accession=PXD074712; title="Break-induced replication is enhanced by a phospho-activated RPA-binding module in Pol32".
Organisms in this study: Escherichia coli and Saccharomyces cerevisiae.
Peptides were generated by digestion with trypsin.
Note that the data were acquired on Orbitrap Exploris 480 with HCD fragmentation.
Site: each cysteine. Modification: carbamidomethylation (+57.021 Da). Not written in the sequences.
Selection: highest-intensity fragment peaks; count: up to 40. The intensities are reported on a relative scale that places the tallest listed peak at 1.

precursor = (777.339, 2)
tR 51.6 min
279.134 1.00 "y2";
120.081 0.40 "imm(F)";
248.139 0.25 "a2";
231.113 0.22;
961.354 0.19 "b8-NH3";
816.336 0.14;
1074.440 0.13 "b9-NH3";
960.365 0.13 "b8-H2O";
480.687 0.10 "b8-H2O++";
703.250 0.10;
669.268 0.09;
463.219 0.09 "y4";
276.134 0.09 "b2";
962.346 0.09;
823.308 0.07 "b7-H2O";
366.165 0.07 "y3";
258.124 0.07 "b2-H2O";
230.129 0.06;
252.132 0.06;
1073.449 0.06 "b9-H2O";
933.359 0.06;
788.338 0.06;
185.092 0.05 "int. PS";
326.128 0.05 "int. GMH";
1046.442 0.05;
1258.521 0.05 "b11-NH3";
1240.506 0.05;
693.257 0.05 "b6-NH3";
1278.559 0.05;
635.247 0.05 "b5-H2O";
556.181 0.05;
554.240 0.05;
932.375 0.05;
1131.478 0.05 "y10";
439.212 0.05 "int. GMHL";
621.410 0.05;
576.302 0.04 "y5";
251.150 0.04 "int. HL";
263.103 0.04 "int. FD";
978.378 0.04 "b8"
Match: QFFDDGMHLPSPY
Est. probability: 0.99
Chemical formula: C72H96N16O21S
Theoretical neutral mass: 1552.6657 Da
Bonds covered: 6 of 12
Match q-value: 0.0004
Organism: Escherichia coli
Residues whose order the peaks leave open: Q1-F2, D4-H8, P12-Y13